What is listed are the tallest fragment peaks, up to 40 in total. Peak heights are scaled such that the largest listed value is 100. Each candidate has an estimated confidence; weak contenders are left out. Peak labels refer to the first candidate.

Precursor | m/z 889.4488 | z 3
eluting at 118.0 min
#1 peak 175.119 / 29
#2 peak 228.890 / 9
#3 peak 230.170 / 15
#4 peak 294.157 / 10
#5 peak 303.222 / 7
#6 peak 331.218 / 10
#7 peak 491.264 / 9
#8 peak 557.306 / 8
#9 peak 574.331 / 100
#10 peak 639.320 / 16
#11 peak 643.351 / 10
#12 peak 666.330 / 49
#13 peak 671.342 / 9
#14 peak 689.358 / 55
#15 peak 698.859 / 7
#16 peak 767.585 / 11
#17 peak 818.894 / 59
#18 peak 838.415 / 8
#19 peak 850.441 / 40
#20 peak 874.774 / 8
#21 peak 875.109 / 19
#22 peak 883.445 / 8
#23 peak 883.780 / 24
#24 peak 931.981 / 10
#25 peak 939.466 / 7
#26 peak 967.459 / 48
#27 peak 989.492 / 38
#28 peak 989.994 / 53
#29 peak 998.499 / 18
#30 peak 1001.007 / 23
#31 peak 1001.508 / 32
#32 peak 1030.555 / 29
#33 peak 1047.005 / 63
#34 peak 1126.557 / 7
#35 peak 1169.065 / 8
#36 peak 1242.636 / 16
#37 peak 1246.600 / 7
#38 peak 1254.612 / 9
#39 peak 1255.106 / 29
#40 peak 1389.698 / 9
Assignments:
  175.119 y1
  230.170 intact tag
  303.222 a1
  331.218 b1
  557.306 y5-NH3
  574.331 y5
  639.320 b10++
  666.330 b4
  671.342 y6-H2O
  689.358 y6
  818.894 b13++
  838.415 b6
  850.441 y15++
  883.445 precursor-H2O+++
  883.780 precursor-NH3+++
  931.981 b15++
  939.466 a7
  967.459 b7
  989.492 b16++
  989.994 b16++ isotope
  1001.007 y18++
  1001.508 y18++ isotope
  1030.555 y9
  1047.005 b17++
  1242.636 y11
  1246.600 b21++
  1389.698 y12
Plausible peptides:
#1 (tmt)-TGYDATEPGRFPDLIDN(deam)QSALR (confidence 99%)
Modified residues: a TMT 6/10/11-plex tag on the N-terminus and deamidation on N17 | Intensity explained: 83% | Bonds covered: 11 of 21 | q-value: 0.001 | From protein: Tagatose 1,6-diphosphate aldolase (lacD, A0AAP8LVI2) | Location: 96-117 | Precursor neutral mass: 2665.325 Da

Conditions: organism=Lacticaseibacillus rhamnosus. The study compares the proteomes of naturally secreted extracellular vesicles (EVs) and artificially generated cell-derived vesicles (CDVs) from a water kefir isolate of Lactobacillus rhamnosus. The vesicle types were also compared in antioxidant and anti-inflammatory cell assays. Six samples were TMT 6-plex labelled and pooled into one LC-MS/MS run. Sample details: strain: BS-Pro-8 (KCTC 15876BP); material: bacterial vesicles (extracellular vesicles and cell-derived vesicles, pooled); method: TMT 6-plex, nano-LC C18, Orbitrap Exploris 480; tmt channels: extracellular vesicles and cell-derived vesicles. Enzyme: trypsin. Spectra were acquired by HCD fragmentation.